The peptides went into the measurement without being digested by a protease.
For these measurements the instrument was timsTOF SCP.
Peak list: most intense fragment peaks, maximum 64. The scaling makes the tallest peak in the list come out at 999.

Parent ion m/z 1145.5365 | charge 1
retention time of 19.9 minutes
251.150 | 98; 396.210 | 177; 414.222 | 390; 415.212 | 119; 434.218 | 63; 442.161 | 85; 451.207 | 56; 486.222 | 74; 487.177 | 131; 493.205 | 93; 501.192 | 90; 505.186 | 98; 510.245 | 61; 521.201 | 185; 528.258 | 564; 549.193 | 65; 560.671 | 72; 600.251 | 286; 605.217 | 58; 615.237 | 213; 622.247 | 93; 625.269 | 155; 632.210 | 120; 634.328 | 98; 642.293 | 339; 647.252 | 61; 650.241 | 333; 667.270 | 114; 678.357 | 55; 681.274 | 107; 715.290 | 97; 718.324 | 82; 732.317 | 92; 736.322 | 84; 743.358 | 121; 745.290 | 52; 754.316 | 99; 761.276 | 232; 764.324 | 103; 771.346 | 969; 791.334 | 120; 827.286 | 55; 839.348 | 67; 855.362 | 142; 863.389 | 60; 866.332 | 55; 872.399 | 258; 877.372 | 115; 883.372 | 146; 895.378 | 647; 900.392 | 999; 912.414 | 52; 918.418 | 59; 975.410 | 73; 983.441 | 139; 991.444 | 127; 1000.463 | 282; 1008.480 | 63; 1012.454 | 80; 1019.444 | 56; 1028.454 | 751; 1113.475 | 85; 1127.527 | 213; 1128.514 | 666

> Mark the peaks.
y6 (732.317), y7 +Y (895.378), y8 +L (1008.480), b2 +HL (251.150), b3 +Y (414.222), b4 +N (528.258), b5 +N (642.293), b6 +E (771.346), b7 +E (900.392), b8 +Q (1028.454), y4-H2O (486.222), y5-H2O (600.251), y6-NH3 (715.290), y7-H2O (877.372), y8-NH3 (991.444), b4-H2O (510.245), b5-NH3 (625.269), b6-NH3 (754.316), b7-NH3 (883.372), a6 (743.358), a7 (872.399), a8 (1000.463), precursor-H2O (1127.527), precursor-NH3 (1128.514), internal-NNEE (487.177), internal-NEEQ (501.192), internal-YNNE (521.201)

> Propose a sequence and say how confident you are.
#1 HLYNNEEQV (prob. 99%)

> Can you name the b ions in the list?
b2, b3, b4, b5, b6, b7 and b8.